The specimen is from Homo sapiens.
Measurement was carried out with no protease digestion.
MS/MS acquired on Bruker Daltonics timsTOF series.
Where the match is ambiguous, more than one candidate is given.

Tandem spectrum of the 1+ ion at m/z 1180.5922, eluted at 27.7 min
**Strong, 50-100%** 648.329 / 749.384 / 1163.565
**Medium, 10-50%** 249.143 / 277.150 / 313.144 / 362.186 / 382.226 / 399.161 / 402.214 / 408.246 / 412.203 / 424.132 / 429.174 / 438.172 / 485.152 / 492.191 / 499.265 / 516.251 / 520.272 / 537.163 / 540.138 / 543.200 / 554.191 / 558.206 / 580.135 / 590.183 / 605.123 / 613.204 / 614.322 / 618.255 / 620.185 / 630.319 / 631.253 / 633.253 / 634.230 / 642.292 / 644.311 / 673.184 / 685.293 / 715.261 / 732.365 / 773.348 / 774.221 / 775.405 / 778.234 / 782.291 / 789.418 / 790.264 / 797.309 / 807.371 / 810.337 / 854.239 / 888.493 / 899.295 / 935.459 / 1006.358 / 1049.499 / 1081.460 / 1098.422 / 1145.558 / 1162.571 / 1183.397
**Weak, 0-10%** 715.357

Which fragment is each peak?
precursor-NH3 1163.565, b5 648.329, b6 749.384, b8 1049.499, y6 789.418, y5-NH3 644.311, b7 935.459, y7 888.493, b5-H2O 630.319, b6-NH3 732.365, precursor-H2O 1162.571, y4-NH3 516.251, b4 520.272

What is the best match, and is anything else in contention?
{"EYVKQTWNL": "99%"}

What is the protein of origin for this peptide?
Tyrosine-protein kinase SYK (SYK, P43405), residues 130 to 138.

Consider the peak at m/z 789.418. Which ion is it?
It is y6 at m/z 789.418: the last 6 residues (KQTWNL), charge 1+.

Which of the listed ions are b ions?
b4, b5, b6, b7 and b8.